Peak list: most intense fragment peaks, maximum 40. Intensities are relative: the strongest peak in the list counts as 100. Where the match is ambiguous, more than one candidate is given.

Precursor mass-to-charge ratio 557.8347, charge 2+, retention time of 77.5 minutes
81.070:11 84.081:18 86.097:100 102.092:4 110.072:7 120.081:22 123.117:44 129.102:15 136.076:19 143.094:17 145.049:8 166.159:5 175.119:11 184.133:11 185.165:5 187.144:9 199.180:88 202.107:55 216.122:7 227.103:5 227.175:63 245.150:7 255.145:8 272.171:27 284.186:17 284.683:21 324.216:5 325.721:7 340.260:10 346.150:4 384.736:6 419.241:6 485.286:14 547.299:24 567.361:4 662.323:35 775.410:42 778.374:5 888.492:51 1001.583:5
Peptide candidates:
1) LLLLDQFPR	99%
Modified residues: none
Chemical formula: C53H87N13O13
Calculated monoisotopic mass: 1113.6546 Da
Share of listed intensity explained: 60%
Bond coverage: 8 of 8
From protein: Transmembrane protein (Esi_0294_0033, D7FVL0)
Protein positions: 91-99
Species: Ectocarpus siliculosus
Measured neutral mass: 1113.655 Da
Stretches of unproven order: none
Peak assignments: [(86.10, "Imm-L/I"), (120.08, "Imm-F"), (175.12, "y1+"), (199.18, "a2+"), (227.18, "b2+"), (255.15, "y2-NH3+"), (272.17, "y2+"), (340.26, "b3+"), (419.24, "y3+"), (547.30, "y4+"), (662.32, "y5+"), (775.41, "y6+"), (888.49, "y7+"), (1001.58, "y8+")]

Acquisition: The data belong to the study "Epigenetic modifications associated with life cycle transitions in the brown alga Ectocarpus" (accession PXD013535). The sample was prepared from Ectocarpus siliculosus. Conditions of this sample: strain: Ec32; material: histones from isolated nuclei; extract: acid-extracted histones, SDS-PAGE gel band, protease digest. Proteolytic enzyme: trypsin. Fragment spectra were generated by HCD and measured on Q Exactive HF-X.